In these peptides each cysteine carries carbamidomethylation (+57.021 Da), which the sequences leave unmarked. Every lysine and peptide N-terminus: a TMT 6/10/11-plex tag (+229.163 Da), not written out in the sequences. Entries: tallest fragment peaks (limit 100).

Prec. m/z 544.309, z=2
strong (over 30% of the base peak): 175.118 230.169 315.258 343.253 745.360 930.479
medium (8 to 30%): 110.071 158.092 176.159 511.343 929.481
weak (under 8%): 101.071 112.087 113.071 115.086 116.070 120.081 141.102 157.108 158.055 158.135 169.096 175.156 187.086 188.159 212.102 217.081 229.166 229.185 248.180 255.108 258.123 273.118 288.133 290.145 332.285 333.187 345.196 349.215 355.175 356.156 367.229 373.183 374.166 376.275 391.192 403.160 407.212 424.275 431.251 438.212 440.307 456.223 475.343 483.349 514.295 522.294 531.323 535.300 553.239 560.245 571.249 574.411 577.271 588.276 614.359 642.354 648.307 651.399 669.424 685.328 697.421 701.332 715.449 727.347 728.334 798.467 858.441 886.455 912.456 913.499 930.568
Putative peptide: IPAWTDR
Certainty: confident
Next best: none
Cleavages seen: 6 of 6
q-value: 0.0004
Fragment annotation:
112.087 → immonium R-NH3
141.102 → internal PA-CO
157.108 → y(1)-H2O
158.092 → y(1)-NH3
169.096 → internal PA
175.118 → y(1)
217.081 → internal TD
230.169 → intact tag
258.123 → internal AW
273.118 → y(2)-NH3
288.133 → internal WT
290.145 → y(2)
315.258 → a(1)
343.253 → b(1)
355.175 → internal PAW
373.183 → y(6)++
374.166 → y(3)-NH3
391.192 → y(3)
403.160 → internal WTD
440.307 → b(2)
456.223 → internal PAWT
483.349 → a(3)
511.343 → b(3)
535.300 → parent-H2O++
560.245 → y(4)-NH3
571.249 → internal PAWTD
577.271 → y(4)
648.307 → y(5)
669.424 → a(4)
697.421 → b(4)
727.347 → y(6)-H2O
728.334 → y(6)-NH3
745.360 → y(6)
798.467 → b(5)
913.499 → b(6)

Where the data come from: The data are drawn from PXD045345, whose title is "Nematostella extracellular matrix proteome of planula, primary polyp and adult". Species sampled: Nematostella vectensis. Proteins were digested with trypsin. Spectra were acquired on Q Exactive.